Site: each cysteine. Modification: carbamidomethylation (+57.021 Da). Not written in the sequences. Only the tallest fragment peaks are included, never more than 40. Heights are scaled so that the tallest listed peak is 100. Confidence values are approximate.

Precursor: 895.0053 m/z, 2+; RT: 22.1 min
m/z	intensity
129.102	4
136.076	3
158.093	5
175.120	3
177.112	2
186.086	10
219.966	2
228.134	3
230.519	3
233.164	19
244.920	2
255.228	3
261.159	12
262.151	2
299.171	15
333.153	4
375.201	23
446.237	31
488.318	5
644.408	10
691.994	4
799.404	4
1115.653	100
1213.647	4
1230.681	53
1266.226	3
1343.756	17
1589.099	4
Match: FLNAIDPFNLGVLLSR
How sure: very high, 99%
PTMs: none
Monoisotopic mass: 1787.9934 Da
Precursor mass error: +1.5 ppm
Cleavages seen: 9 of 15
Order not shown by the fragments: F1-L2, P7-L10, G11-V12
Annotation: 175.120 is y1 | 262.151 is y2 | 488.318 is y4 | 644.408 is y6 | 1115.653 is y10 | 1230.681 is y11 | 1343.756 is y12 | 261.159 is b2 | 375.201 is b3 | 446.237 is b4 | 158.093 is y1-NH3 | 1213.647 is y11-NH3 | 233.164 is a2 | 186.086 is int NA | 228.134 is int LN | 299.171 is int LNA

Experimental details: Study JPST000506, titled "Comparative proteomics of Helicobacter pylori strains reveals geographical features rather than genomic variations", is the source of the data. The sample: organism: Helicobacter pylori. Proteolytic enzyme: trypsin.